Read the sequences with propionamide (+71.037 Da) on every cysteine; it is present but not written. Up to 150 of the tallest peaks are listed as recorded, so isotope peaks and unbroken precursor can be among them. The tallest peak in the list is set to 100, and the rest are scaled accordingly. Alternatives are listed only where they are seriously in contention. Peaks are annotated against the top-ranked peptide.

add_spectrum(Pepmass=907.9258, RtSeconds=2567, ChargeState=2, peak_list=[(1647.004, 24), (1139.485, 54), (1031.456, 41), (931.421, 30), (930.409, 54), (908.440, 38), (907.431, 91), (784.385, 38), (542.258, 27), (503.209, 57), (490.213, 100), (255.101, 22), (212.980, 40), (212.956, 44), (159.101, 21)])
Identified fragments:
490.213: y5+
930.409: y9+
1031.456: y10+
503.209: b5+
784.385: b8+
Possible identities:
1) DSTQAPAITPQSQPASTD - 60%
2) anything else - 40%

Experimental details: The sample was sourced from Bos taurus. Experimental condition: strain: German Holstein; material: kidney cortex and medulla; medium: total mixed ration, 15% crude protein. Protease for the digest: trypsin. Mass spectrometer used: Q Exactive HF.